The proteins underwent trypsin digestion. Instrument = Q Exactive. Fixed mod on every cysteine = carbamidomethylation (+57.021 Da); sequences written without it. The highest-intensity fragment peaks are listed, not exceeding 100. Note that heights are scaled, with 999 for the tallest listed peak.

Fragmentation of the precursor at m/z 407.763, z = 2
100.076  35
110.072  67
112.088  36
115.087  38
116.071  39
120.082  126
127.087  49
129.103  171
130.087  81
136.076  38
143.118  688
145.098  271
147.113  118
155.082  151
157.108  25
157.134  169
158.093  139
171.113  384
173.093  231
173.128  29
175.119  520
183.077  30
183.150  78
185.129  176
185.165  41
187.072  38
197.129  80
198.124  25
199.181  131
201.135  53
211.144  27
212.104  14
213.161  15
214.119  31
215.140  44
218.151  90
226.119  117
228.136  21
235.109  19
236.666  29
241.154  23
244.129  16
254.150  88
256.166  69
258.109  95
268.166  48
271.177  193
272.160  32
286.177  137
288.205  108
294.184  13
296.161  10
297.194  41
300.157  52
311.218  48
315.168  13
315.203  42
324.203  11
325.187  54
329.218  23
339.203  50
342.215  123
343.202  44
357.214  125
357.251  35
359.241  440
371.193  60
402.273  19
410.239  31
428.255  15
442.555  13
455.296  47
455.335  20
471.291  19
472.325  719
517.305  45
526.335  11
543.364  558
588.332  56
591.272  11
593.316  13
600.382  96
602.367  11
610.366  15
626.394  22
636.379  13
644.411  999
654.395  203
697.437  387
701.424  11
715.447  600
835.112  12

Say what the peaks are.
immonium R-NH3	112.09
a2	143.12
internal-AT-CO	145.10
internal-AT-H2O	155.08
y1-H2O	157.11
internal-AL-CO	157.13
y1-NH3	158.09
b2	171.11
internal-AT	173.09
y1	175.12
internal-AL	185.13
internal-ATA-H2O	226.12
y4^2	236.67
internal-ATA	244.13
b3-H2O	254.15
internal-ALA	256.17
internal-TAL-H2O	268.17
y2-NH3	271.18
b3	272.16
internal-TAL	286.18
y2	288.21
a4	315.20
b4-H2O	325.19
y3-NH3	342.22
b4	343.20
internal-ATAL	357.21
y3	359.24
y4-NH3	455.30
y4	472.33
y5-NH3	526.34
y5	543.36
y6-H2O	626.39
y6	644.41
y7-H2O	697.44
y7	715.45

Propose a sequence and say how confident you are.
VATALALR
Est. probability: 99%

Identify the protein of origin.
Galactokinase (galK, A0A0B7GWT2, Treponema phagedenis), residues 130 to 137.

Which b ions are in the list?
b2, b3 and b4.

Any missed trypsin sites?
No.